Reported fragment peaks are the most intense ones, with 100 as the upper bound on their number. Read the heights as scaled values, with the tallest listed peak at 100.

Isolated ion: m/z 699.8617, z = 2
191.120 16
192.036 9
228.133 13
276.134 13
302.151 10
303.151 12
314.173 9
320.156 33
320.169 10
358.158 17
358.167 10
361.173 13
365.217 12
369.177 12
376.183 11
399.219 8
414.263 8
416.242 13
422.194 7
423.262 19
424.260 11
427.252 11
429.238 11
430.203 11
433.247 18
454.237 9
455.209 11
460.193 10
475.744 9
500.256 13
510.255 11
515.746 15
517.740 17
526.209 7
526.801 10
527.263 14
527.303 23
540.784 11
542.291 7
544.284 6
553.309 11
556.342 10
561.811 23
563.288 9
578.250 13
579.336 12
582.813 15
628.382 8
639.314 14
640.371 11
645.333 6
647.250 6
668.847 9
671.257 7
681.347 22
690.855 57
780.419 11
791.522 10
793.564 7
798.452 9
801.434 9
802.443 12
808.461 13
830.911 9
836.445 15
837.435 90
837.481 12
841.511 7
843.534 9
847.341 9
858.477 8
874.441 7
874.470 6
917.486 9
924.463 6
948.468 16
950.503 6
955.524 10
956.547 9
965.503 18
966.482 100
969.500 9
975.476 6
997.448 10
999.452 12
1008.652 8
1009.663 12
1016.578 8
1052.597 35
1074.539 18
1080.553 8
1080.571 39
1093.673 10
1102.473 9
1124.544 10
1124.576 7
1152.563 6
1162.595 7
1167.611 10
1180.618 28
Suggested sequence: AFTLEGVEQ(+0.98)IYK - confident
Elemental formula: C65H99N13O21; Mass error: +0.7 ppm; Explained intensity: 29%; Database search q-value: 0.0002; Neutral mass: 1397.709 Da; Order not fixed by the main ion series: A1-F2, T3-L4, E8-Q9, I10-K12
Annotation: 191.12 a2, 302.15 b3-H2O, 423.26 y3, 433.25 b4, 544.28 b5-H2O, 681.35 y5, 690.86 parent-H2O^2, 780.42 y6, 837.44 y7, 948.47 y8-H2O, 966.48 y8, 1162.60 y10-H2O, 1180.62 y10

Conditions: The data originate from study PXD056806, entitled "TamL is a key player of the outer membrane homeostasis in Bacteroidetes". Organism: Flavobacterium johnsoniae. The sample was digested using trypsin. The instrument in this experiment was timsTOF Pro.